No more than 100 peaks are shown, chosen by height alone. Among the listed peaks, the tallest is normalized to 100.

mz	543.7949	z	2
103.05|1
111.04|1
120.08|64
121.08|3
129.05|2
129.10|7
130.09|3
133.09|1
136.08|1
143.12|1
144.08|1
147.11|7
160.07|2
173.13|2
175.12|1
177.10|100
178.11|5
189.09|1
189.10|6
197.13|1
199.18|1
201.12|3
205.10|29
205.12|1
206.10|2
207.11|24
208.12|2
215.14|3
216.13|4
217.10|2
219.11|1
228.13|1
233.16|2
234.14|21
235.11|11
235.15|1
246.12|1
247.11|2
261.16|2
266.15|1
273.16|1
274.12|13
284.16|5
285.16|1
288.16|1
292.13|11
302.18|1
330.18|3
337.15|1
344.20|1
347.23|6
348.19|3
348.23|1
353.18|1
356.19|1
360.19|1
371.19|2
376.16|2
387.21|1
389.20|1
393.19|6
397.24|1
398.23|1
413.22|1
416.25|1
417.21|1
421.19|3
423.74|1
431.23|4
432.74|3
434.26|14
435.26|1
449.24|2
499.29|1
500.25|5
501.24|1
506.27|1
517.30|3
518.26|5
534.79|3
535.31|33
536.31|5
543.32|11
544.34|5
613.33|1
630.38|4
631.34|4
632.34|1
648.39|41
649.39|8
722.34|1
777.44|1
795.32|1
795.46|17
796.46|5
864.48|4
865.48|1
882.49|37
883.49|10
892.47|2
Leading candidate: GFSFLTSISK [0.99]
Elemental formula: C51H79N11O15 | Theoretical neutral mass: 1085.5757 Da | Matched intensity: 86% | Backbone bonds with an ion: 8 of 9 | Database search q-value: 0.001 | Protein match: Translocase of outer mitochondrial membrane (tom40, Q76P15) | Residues whose order the peaks leave open: G1-F2
Labelled peaks: 120.08 Imm-F, 121.08 Imm-F M+1, 129.10 y1-H2O+, 130.09 y1-NH3+, 147.11 y1+, 173.13 int(SI-CO), 177.10 a2+, 178.11 a2+ M+1, 189.09 int(TS), 197.13 int(LT-H2O), 201.12 int(SI), 205.10 b2+, 206.10 b2+ M+1, 207.11 int(FS-CO), 208.12 int(FS-CO) M+1, 215.14 int(LT), 216.13 y2-H2O+, 217.10 int(FS-H2O), 233.16 int(FL-CO), 234.14 y2+, 235.11 int(FS), 235.15 y2+ M+1, 261.16 int(FL), 274.12 b3-H2O+, 288.16 int(SIS), 292.13 b3+, 330.18 int(SFL-H2O), 347.23 y3+, 348.19 int(SFL), 348.23 y3+ M+1, 398.23 y7++, 416.25 y4-H2O+, 421.19 b4-H2O+, 432.74 y8-H2O++, 434.26 y4+, 435.26 y4+ M+1, 449.24 int(SFLT), 506.27 y9-H2O++, 517.30 y5-H2O+, 534.79 prec-H2O++, 535.31 y5+, 536.31 y5+ M+1, 630.38 y6-H2O+, 648.39 y6+, 649.39 y6+ M+1, 722.34 b7-H2O+, 777.44 y7-H2O+, 795.46 y7+, 796.46 y7+ M+1, 864.48 y8-H2O+, 865.48 y8-H2O+ M+1, 882.49 y8+, 883.49 y8+ M+1

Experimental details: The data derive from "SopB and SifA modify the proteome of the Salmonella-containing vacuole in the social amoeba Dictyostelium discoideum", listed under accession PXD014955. The study covers Dictyostelium discoideum and Salmonella enterica subsp. enterica serovar Typhimurium str. 14028S. Sample conditions: fraction: gel slice 7. The protein sample was treated with trypsin for digestion. Recorded with HCD fragmentation (instrument: Q Exactive).